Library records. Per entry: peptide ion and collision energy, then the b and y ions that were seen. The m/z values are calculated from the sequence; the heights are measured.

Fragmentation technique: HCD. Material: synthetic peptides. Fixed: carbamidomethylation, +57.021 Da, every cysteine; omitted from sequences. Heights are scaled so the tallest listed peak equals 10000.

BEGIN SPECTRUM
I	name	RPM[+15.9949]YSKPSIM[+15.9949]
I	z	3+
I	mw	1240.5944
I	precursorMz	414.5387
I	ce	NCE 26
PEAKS
166.053  10000 "y1"
538.781  3809 "b9++"
254.161  3540 "b2"
401.197  2561 "b3"
463.222  2151 "y4"
482.239  2051 "b8++"
651.292  1805 "b5"
779.387  1561 "b6"
678.349  1505 "y6"
591.317  1492 "y5"
564.260  1268 "b4"
201.102  1069 "b3++"
841.412  656 "y7"
279.137  574 "y2"
438.723  450 "b7++"
326.150  256 "b5++"
494.728  221 "y8++"
390.197  190 "b6++"
421.210  95 "y7++"
END SPECTRUM

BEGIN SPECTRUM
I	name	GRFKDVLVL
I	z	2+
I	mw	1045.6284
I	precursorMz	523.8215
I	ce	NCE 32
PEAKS
816.473  10000 "b7"
408.740  7832 "b7++"
703.389  7246 "b6"
604.320  6685 "b5"
231.170  5479 "y2"
458.274  4336 "b8++"
352.198  4241 "b6++"
489.293  1624 "b4"
132.102  1509 "y1"
915.541  1122 "b8"
302.664  786 "b5++"
214.130  483 "b2"
361.198  287 "b3"
344.254  103 "y3"
END SPECTRUM

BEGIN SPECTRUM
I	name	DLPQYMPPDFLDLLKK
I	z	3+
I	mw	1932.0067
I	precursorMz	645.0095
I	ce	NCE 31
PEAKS
1088.635  10000 "y9"
544.821  6362 "y9++"
804.429  3499 "y13++"
326.171  2191 "b3"
845.386  1681 "b7"
616.403  1647 "y5"
876.555  1489 "y7"
147.113  1075 "y1"
991.582  1075 "y8"
729.487  860 "y6"
501.376  809 "y4"
275.208  776 "y2"
388.292  651 "y3"
438.781  555 "y7++"
229.118  548 "b2"
617.293  512 "b5"
1185.688  373 "y10"
END SPECTRUM

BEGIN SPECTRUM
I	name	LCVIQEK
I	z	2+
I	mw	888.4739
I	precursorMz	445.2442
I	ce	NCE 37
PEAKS
517.298  10000 "y4"
616.366  6929 "y5"
276.155  6362 "y2"
404.214  6079 "y3"
274.122  5576 "b2"
776.397  5273 "y6"
373.190  4421 "b3"
147.113  2825 "y1"
259.153  278 "y4++"
388.702  233 "y6++"
486.274  68 "b4"
END SPECTRUM

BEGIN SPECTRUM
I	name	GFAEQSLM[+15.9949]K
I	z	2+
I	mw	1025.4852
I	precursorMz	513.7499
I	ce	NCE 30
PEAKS
822.403  10000 "y7"
205.097  8208 "b2"
751.365  5137 "y6"
622.323  4253 "y5"
147.113  3782 "y1"
494.264  3425 "y4"
276.134  3127 "b3"
294.148  1964 "y2"
733.352  1263 "b7"
407.232  1194 "y3"
411.705  952 "y7++"
405.177  695 "b4"
485.239  450 "y8++"
311.665  406 "y5++"
END SPECTRUM

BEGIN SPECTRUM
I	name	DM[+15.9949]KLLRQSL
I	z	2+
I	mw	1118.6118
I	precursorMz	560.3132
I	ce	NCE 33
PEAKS
729.462  10000 "y6"
616.378  7764 "y5"
857.557  5894 "y7"
503.294  4324 "y4"
502.800  2664 "y8++"
429.282  2367 "y7++"
263.070  1705 "b2"
504.249  633 "b4"
219.134  547 "y2"
391.165  516 "b3"
132.102  425 "y1"
773.434  323 "b6"
451.250  309 "b7++"
494.766  286 "b8++"
387.221  216 "b6++"
347.193  169 "y3"
901.492  160 "b7"
988.524  70 "b8"
END SPECTRUM

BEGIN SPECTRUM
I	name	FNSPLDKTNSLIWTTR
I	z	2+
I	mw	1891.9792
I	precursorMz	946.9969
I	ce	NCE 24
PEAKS
772.925  10000 "y13++"
816.441  4504 "y14++"
1091.584  4097 "y9"
563.294  3762 "y4"
1219.679  3232 "y10"
674.314  1978 "b6"
377.214  1465 "y3"
1334.706  1455 "y11"
1544.843  1305 "y13"
349.151  1243 "b3"
873.463  1213 "y15++"
876.494  1107 "y7"
1330.700  1100 "b12"
262.119  1091 "b2"
990.537  993 "y8"
802.409  889 "b7"
676.378  812 "y5"
175.119  724 "y1"
1447.790  702 "y12"
789.462  584 "y6"
276.167  523 "y2"
END SPECTRUM

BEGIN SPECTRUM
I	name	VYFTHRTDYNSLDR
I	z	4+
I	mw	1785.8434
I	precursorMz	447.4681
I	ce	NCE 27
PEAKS
290.146  10000 "y2"
403.230  5103 "y3"
649.302  4482 "b10++"
490.262  4338 "y4"
510.749  3804 "b8++"
175.119  3381 "y1"
592.280  3079 "b9++"
689.329  2869 "y11++"
511.255  2355 "b4"
563.266  1835 "y13+++"
263.139  1648 "b2"
692.818  1514 "b11++"
638.805  1334 "y10++"
508.911  1228 "y12+++"
762.863  747 "y12++"
604.305  672 "y5"
340.835  501 "b8+++"
245.635  459 "y4++"
459.888  451 "y11+++"
426.206  416 "y10+++"
767.368  347 "y6"
570.276  320 "y9++"
462.214  319 "b11+++"
202.119  300 "y3++"
433.204  266 "b10+++"
410.207  260 "b3"
1020.490  255 "b8"
749.360  212 "b12++"
1183.553  76 "b9"
804.415  72 "b6"
648.314  51 "b5"
END SPECTRUM

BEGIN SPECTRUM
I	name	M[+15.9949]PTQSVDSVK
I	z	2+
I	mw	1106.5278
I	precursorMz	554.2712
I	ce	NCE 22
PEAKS
245.095  10000 "b2"
863.447  5918 "y8"
448.240  5737 "y4"
634.341  5376 "y6"
333.213  4185 "y3"
147.113  3086 "y1"
762.399  3069 "y7"
432.227  3037 "y8++"
480.753  2800 "y9++"
960.500  1965 "y9"
775.329  1901 "b7"
547.309  1853 "y5"
346.143  1571 "b3"
474.202  1378 "b4"
961.430  932 "b9"
246.181  749 "y2"
862.361  533 "b8"
660.302  462 "b6"
561.234  451 "b5"
END SPECTRUM

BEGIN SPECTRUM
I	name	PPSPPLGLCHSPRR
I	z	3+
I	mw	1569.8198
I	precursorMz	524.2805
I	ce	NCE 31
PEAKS
737.391  10000 "y13++"
645.348  7847 "y11++"
688.864  5640 "y12++"
596.822  4507 "y10++"
646.356  2935 "b7"
175.119  2659 "y1"
282.145  1328 "b3"
195.113  1123 "b2"
548.296  621 "y9++"
491.754  411 "y8++"
428.273  297 "y3"
698.861  288 "b13++"
END SPECTRUM

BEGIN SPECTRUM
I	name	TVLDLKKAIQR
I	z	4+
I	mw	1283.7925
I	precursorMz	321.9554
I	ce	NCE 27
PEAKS
486.303  10000 "y8++"
487.299  6963 "y4"
615.394  6450 "y5"
372.248  5801 "y6++"
542.846  4780 "y9++"
428.790  4548 "y7++"
286.196  3977 "y7+++"
201.123  3008 "b2"
362.233  2942 "y9+++"
303.178  2059 "y2"
416.262  1437 "y3"
175.119  1428 "y1"
743.489  1024 "y6"
308.200  985 "y5++"
324.538  567 "y8+++"
395.256  540 "y10+++"
429.234  107 "b4"
208.634  100 "y3++"
314.207  98 "b3"
END SPECTRUM